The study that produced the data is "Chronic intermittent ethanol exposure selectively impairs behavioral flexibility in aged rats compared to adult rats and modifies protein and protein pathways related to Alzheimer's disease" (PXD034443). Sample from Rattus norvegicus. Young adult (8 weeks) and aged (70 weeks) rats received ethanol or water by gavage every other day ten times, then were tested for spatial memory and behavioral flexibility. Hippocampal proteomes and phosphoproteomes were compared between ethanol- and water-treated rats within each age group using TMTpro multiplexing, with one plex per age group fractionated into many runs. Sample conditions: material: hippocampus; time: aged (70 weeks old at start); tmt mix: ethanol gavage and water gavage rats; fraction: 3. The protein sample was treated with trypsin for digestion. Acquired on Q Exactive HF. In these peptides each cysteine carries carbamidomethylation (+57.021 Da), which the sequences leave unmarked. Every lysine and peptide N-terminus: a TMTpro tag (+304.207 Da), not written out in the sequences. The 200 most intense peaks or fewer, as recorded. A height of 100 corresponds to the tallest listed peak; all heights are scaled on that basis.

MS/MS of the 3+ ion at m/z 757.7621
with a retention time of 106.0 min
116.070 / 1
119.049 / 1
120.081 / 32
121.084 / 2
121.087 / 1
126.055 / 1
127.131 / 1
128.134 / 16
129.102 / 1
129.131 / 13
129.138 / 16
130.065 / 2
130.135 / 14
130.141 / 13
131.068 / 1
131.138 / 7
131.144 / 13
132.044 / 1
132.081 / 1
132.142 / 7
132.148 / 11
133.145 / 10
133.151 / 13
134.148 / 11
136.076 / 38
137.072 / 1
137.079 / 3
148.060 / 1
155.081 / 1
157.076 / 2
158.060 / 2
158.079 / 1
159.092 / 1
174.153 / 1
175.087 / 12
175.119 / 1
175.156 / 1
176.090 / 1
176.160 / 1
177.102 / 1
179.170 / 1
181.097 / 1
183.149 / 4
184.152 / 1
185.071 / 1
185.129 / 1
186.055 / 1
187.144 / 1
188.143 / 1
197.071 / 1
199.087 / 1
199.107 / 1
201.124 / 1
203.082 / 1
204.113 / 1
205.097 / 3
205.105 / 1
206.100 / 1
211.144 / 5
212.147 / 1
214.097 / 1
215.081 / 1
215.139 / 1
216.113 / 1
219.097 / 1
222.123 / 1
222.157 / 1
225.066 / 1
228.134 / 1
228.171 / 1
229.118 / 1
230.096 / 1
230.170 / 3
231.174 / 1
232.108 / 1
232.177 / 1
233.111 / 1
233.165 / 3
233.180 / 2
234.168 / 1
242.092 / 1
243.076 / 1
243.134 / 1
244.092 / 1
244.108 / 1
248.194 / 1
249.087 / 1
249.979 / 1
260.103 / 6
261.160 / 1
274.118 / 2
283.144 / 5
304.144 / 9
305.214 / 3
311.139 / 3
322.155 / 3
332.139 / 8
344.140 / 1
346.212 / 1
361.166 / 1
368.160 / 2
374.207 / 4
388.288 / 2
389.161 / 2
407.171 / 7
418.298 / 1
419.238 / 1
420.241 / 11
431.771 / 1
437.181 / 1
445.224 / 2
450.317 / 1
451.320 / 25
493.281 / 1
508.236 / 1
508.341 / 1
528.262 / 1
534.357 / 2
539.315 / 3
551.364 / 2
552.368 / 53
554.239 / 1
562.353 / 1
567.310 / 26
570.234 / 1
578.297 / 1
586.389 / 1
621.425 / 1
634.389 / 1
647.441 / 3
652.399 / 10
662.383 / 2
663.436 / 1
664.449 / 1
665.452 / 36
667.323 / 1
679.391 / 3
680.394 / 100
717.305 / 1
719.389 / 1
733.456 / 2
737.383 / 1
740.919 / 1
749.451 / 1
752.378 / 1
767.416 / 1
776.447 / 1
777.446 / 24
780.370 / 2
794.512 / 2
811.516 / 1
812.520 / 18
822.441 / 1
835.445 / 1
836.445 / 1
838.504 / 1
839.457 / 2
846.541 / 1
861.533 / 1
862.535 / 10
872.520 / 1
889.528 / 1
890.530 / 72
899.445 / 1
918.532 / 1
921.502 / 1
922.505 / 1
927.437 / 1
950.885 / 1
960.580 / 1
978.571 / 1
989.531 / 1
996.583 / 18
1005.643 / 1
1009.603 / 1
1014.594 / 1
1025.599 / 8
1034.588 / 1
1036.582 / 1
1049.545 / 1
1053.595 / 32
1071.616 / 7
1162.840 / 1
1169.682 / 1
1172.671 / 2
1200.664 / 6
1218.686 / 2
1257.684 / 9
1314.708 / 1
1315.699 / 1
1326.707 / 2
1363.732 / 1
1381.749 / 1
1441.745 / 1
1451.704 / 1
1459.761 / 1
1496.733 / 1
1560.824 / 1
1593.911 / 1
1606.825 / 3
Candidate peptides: {"DFLPLYFGW[+15.9949]FLTK": 0.90}
Formula: C102[13C]14H165N17[15N]4O25
Matched intensity: 88%
Source protein: 2',3'-cyclic-nucleotide 3'-phosphodiesterase (Cnp, P13233)
Protein positions: 183-195
Species: Rattus norvegicus
Observed mass: 2270.264 Da
Residues whose order the peaks leave open: none
What each peak is:
y1 +K: 451.320
y2 +T: 552.368
y3 +L: 665.452
y4 +F: 812.520
y5 +W[+15.9949]: 1014.594
y6 +G: 1071.616
y7 +F: 1218.686
y8 +Y: 1381.749
b1 +D: 420.241
b2 +F: 567.310
b3 +L: 680.394
b4 +P: 777.446
b5 +L: 890.530
b6 +Y: 1053.595
b7 +F: 1200.664
b8 +G: 1257.684
b9 +W[+15.9949]: 1459.761
b10 +F: 1606.825
y2-H2O: 534.357
y3-H2O: 647.441
y4-H2O: 794.512
y5-H2O: 996.583
y8-H2O: 1363.732
b3-H2O: 662.383
b5-H2O: 872.520
b9-H2O: 1441.745
a2: 539.315
a3: 652.399
a4: 749.451
a5: 862.535
a6: 1025.599
a7: 1172.671
FG-CO internal: 177.102
LP-CO internal: 183.149
LT-CO internal: 187.144
FG internal: 205.097
LP internal: 211.144
LT internal: 215.139
GW[+15.9949]-CO internal: 232.108
FL-CO internal: 233.165
GW[+15.9949] internal: 260.103
FL internal: 261.160
YF-CO internal: 283.144
YF internal: 311.139
YFG internal: 368.160
PLY internal: 374.207
FGW[+15.9949] internal: 407.171
FGW[+15.9949]F internal: 554.239
YFGW[+15.9949] internal: 570.234
PLYFG internal: 578.297
PLYFGW[+15.9949] internal: 780.370
imm F: 120.081
imm Y: 136.076
imm W: 159.092
whole tag: 305.214
reporter: 127.131
reporter: 128.134
reporter: 129.131
reporter: 129.138
reporter: 130.135
reporter: 130.141
reporter: 131.138
reporter: 131.144
reporter: 132.142
reporter: 132.148
reporter: 133.145
reporter: 133.151
reporter: 134.148
imm F isotope: 121.084
imm Y isotope: 137.079
LP-CO internal isotope: 184.152
FG internal isotope: 206.100
LP internal isotope: 212.147
GW[+15.9949]-CO internal isotope: 233.111
FL-CO internal isotope: 234.168